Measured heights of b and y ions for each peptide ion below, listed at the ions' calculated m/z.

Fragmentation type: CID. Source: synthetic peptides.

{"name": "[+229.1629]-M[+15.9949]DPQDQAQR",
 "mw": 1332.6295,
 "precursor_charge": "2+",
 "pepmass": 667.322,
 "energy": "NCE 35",
 "mass_to_charge": [374.215, 377.206, 492.233, 502.273, 589.285, 617.300, 717.344, 832.371, 842.411, 957.438, 960.429, 1031.467, 1159.525],
 "int": [3, 2, 37, 46, 1, 2, 2, 26, 100, 3, 1, 1, 2],
 "annotation": ["y3", "b1", "b2", "y4", "b3", "y5", "b4", "b5", "y7", "y8", "b6", "b7", "b8"]}

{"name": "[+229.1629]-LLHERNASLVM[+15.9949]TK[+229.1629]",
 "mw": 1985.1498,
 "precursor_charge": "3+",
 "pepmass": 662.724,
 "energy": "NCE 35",
 "mass_to_charge": [376.276, 477.323, 624.359, 632.866, 681.906, 722.440, 723.427, 822.459],
 "int": [33, 33, 33, 100, 33, 33, 33, 33],
 "annotation": ["y1", "y2", "y3", "y9 2+", "b10 2+", "b4", "y4", "y12 2+"]}

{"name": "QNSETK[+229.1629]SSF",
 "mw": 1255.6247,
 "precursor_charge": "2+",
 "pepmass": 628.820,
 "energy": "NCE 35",
 "mass_to_charge": [243.109, 253.118, 330.141, 340.150, 349.208, 399.732, 459.183, 464.253, 502.764, 507.769, 546.280, 560.231, 564.790, 697.408, 798.456, 917.489, 927.498, 1004.521, 1014.531, 1091.553, 1128.573],
 "int": [9, 20, 19, 20, 3, 2, 35, 38, 22, 12, 100, 10, 30, 30, 45, 13, 12, 2, 29, 2, 2],
 "annotation": ["b2", "y2", "b3", "y3", "y4 2+", "y5 2+", "b4", "y6 2+", "b7 2+", "y7 2+", "b8 2+", "b5", "y8 2+", "y4", "y5", "b6", "y6", "b7", "y7", "b8", "y8"]}

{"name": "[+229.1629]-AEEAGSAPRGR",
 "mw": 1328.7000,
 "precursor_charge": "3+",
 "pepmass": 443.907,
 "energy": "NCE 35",
 "mass_to_charge": [175.119, 232.140, 243.151, 278.669, 301.207, 322.185, 350.696, 386.215, 388.242, 430.250, 450.736, 485.294, 515.257, 549.791, 556.331, 559.292, 578.301, 630.330, 687.351, 774.383],
 "int": [17, 8, 8, 4, 4, 8, 8, 100, 8, 46, 8, 17, 17, 17, 8, 92, 33, 12, 17, 8],
 "annotation": ["y1", "y2", "y4 2+", "y5 2+", "b1", "y6 2+", "y7 2+", "y8 2+", "y3", "b2", "y9 2+", "y4", "y10 2+", "b9 2+", "y5", "b3", "b10 2+", "b4", "b5", "b6"]}

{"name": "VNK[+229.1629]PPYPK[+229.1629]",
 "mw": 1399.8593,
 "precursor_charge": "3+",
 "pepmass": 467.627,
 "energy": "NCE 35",
 "mass_to_charge": [214.119, 237.168, 286.192, 318.700, 334.718, 367.226, 376.276, 383.245, 415.752, 473.328, 513.303, 571.377, 594.381, 636.392, 651.403, 668.429, 733.445, 830.497, 928.545],
 "int": [4, 11, 5, 1, 6, 4, 17, 9, 100, 94, 6, 53, 16, 5, 2, 1, 15, 3, 2],
 "annotation": ["b2", "y2 2+", "b3 2+", "y3 2+", "b4 2+", "y4 2+", "y1", "b5 2+", "y5 2+", "y2", "b7 2+", "b3", "y6 2+", "y3", "y7 2+", "b4", "y4", "y5", "b6"]}

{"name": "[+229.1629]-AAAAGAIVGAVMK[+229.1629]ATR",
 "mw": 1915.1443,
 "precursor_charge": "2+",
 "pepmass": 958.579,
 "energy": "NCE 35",
 "mass_to_charge": [301.207, 347.204, 372.244, 443.282, 514.319, 531.818, 571.340, 581.352, 637.894, 642.377, 673.413, 701.924, 704.462, 737.442, 755.461, 772.961, 785.481, 808.479, 821.000, 835.502, 854.530, 871.524, 911.551, 934.571, 982.588, 1005.608, 1062.629, 1081.657, 1161.698, 1212.697, 1274.782, 1345.819, 1402.840, 1473.877, 1544.914, 1569.955, 1615.952, 1640.992, 1742.040],
 "int": [24, 4, 41, 51, 48, 3, 56, 3, 7, 100, 5, 12, 15, 5, 82, 3, 16, 20, 15, 24, 66, 22, 21, 19, 14, 19, 90, 11, 97, 5, 44, 19, 63, 39, 19, 10, 17, 3, 9],
 "annotation": ["b1", "y3", "b2", "b3", "b4", "y8 2+", "b5", "y9 2+", "y10 2+", "b6", "y11 2+", "y12 2+", "y4", "y13 2+", "b7", "y14 2+", "b13 2+", "y15 2+", "b14 2+", "y5", "b8", "b15 2+", "b9", "y6", "b10", "y7", "y8", "b11", "y9", "b12", "y10", "y11", "y12", "y13", "y14", "b13", "y15", "b14", "b15"]}

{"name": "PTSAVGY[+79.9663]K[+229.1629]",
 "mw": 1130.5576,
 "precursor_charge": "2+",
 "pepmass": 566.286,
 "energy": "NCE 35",
 "mass_to_charge": [199.108, 286.140, 357.177, 376.276, 388.201, 423.720, 456.245, 467.236, 513.267, 517.760, 619.305, 676.327, 756.296, 775.395, 846.432, 933.464],
 "int": [4, 4, 19, 10, 10, 2, 27, 5, 3, 17, 15, 100, 3, 32, 8, 11],
 "annotation": ["b2", "b3", "b4", "y1", "y4 2+", "y5 2+", "b5", "y6 2+", "b6", "y7 2+", "y2", "y3", "b7", "y4", "y5", "y6"]}

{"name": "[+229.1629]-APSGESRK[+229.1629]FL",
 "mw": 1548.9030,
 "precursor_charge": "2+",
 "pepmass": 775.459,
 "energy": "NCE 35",
 "mass_to_charge": [301.207, 440.284, 457.748, 485.292, 533.316, 542.314, 625.359, 636.428, 671.356, 709.911, 758.388, 792.529, 879.561, 914.489, 1008.604, 1065.625, 1152.657, 1249.710],
 "int": [42, 8, 4, 4, 3, 4, 69, 28, 42, 50, 14, 3, 58, 8, 1, 5, 4, 100],
 "annotation": ["b1", "y5 2+", "b7 2+", "b3", "y7 2+", "b4", "y9 2+", "y3", "b5", "b9 2+", "b6", "y4", "y5", "b7", "y6", "y7", "y8", "y9"]}

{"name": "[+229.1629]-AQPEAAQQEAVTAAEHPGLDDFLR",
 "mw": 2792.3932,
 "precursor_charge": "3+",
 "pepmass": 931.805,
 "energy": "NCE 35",
 "mass_to_charge": [301.207, 429.266, 435.271, 466.745, 526.319, 535.275, 550.298, 599.796, 635.315, 655.361, 665.325, 670.833, 721.357, 726.398, 770.891, 778.409, 797.435, 806.410, 835.431, 870.931, 925.494, 932.484, 934.961, 979.992, 998.990, 1008.503, 1034.508, 1053.553, 1065.045, 1069.542, 1122.558, 1180.072, 1182.595, 1198.585, 1253.632, 1269.622, 1310.148, 1340.659, 1352.701, 1441.707, 1453.748, 1524.786, 1540.775, 1595.823, 1611.812, 1724.865, 1861.924],
 "int": [11, 72, 66, 12, 17, 12, 69, 6, 11, 48, 14, 19, 30, 67, 9, 12, 92, 27, 47, 6, 5, 5, 2, 6, 5, 6, 8, 22, 9, 92, 75, 100, 69, 44, 37, 55, 25, 33, 31, 50, 11, 6, 14, 16, 6, 37, 3],
 "annotation": ["b1", "b2", "y3", "y8 2+", "b3", "y9 2+", "y4", "y10 2+", "y11 2+", "b4", "y5", "y12 2+", "y13 2+", "b5", "y14 2+", "y6", "b6", "y15 2+", "y7", "y16 2+", "b7", "y8", "y17 2+", "b17 2+", "y18 2+", "b18 2+", "y19 2+", "b8", "b19 2+", "y9", "b20 2+", "b21 2+", "b9", "y10", "b10", "y11", "b23 2+", "y12", "b11", "y13", "b12", "b13", "y14", "b14", "y15", "b15", "b16"]}

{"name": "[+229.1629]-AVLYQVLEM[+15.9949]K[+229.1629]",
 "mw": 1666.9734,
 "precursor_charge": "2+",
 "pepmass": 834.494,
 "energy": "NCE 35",
 "mass_to_charge": [301.207, 376.276, 400.276, 513.360, 652.354, 676.423, 765.438, 804.482, 864.506, 903.550, 992.565, 1016.634, 1145.677, 1155.628, 1268.712],
 "int": [25, 25, 75, 75, 25, 50, 50, 100, 25, 75, 25, 50, 75, 50, 25],
 "annotation": ["b1", "y1", "b2", "b3", "y3", "b4", "y4", "b5", "y5", "b6", "y6", "b7", "b8", "y7", "y8"]}

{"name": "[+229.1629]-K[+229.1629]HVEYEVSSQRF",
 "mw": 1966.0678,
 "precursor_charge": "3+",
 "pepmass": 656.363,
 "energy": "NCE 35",
 "mass_to_charge": [294.218, 362.747, 412.281, 450.246, 476.803, 537.278, 558.334, 587.428, 622.856, 624.310, 672.390, 690.831, 715.906, 723.378, 724.487, 759.422, 823.555, 852.421, 1015.484, 1144.527, 1243.595, 1244.704, 1380.654],
 "int": [10, 38, 50, 2, 79, 7, 31, 14, 100, 40, 36, 7, 17, 31, 19, 5, 17, 17, 29, 26, 7, 7, 5],
 "annotation": ["b1 2+", "b2 2+", "b3 2+", "y3", "b4 2+", "y4", "b5 2+", "b1", "b6 2+", "y5", "b7 2+", "y11 2+", "b8 2+", "y6", "b2", "b9 2+", "b3", "y7", "y8", "y9", "y10", "b6", "y11"]}